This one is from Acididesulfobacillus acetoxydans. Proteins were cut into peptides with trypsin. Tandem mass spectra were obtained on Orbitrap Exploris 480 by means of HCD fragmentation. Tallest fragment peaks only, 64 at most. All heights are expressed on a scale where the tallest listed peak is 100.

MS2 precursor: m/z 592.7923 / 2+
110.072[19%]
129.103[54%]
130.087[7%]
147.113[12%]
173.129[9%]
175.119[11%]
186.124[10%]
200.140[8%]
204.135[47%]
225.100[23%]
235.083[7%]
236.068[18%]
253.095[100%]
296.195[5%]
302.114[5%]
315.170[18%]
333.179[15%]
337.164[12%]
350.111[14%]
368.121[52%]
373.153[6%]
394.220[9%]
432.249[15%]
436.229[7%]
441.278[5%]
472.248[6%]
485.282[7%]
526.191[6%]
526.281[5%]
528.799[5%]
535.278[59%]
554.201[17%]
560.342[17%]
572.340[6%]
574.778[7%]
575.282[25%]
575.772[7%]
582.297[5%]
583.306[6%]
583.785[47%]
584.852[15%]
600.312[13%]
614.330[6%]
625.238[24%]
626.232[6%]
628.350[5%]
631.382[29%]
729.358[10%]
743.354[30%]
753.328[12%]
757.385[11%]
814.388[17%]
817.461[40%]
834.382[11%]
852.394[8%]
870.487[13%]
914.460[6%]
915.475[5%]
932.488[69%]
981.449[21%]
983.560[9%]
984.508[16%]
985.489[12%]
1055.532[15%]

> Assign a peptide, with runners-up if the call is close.
DHDWAKVEGK (prob. 99%)

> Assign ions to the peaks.
  110.072 imm(H)
  129.103 y1-H2O+
  130.087 y1-NH3+
  147.113 y1+
  186.124 y2-H2O+
  200.140 internal AK
  204.135 y2+
  225.100 a2+
  235.083 b2-H2O+
  253.095 b2+
  302.114 internal DW
  315.170 y3-H2O+
  333.179 y3+
  350.111 b3-H2O+
  368.121 b3+
  373.153 internal DWA
  432.249 y4+
  535.278 y9++
  554.201 b4+
  560.342 y5+
  583.785 precursor-H2O++
  625.238 b5+
  631.382 y6+
  753.328 b6+
  817.461 y7+
  834.382 b7-H2O+
  852.394 b7+
  932.488 y8+
  981.449 b8+

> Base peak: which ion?
Peak at m/z 253.095, assigned b2+: the first 2 residues (DH), charge 1+.

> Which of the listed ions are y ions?
y1, y2, y3, y4, y5, y6, y7, y8 and y9.

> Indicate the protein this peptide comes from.
Glycine cleavage system H protein (gcvH, A0A8S0VYB5), residues 12 to 21.

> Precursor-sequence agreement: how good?
Theoretical m/z = 592.7884, thus error = +6.6 ppm.